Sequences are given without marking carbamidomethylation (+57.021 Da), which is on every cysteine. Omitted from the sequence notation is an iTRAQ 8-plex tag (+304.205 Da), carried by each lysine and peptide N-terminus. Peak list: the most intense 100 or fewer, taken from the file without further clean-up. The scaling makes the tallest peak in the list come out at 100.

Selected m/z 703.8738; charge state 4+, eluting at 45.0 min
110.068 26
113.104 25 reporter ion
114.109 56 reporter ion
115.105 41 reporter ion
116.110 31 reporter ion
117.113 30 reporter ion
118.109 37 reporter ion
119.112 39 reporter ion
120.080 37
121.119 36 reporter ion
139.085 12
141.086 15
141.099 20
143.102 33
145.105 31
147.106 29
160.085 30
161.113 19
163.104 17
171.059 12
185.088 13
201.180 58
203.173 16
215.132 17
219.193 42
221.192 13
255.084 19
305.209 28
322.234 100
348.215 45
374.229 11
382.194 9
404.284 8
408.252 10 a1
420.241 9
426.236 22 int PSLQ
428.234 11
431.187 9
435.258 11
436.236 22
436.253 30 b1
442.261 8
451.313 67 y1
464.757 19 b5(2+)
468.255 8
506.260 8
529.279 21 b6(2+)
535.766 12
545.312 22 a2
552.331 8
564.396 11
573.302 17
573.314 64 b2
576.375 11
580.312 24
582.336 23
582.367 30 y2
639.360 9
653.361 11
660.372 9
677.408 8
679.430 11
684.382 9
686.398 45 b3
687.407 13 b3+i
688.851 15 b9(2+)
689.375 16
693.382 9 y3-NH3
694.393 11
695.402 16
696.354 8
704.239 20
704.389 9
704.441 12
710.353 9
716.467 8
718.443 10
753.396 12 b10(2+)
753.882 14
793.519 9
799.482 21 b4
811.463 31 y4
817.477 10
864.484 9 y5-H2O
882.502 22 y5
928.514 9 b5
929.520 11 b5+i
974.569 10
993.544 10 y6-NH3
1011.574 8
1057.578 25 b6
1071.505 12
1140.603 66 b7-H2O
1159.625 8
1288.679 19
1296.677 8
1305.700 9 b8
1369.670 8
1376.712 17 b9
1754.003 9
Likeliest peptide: MHILEETFAEPSLQATQMK (confidence 99%)
Modifications: only the fixed ones | Molecular formula: C110[13C]14H202N30[15N]2O37S2 | Monoisotopic mass: 2811.4760 Da | Precursor mass error: -3.5 ppm | Share of listed intensity explained: 44% | Bonds covered: 13 of 18 | Source protein: Myocardin-related transcription factor B (Mrtfb, P59759) | Position in protein: 102-120 | Measured neutral mass: 2811.466 Da | Residues the ladder does not order: T7-F8, P11-Q14, T16-Q17

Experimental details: The biological source of the sample is Mus musculus. Recorded for this sample: material: cultured fibroblast cells; time: 24 h treatment; medium: DMEM with 10% fetal bovine serum; mixed in run: normal NIH-3T3 and Ras-transformed NIH-3T3 cells treated with vehicle (DMSO), geldanamycin, PU-H71 or pochoxime A. Proteolysis: trypsin. The instrument was TripleTOF 5600.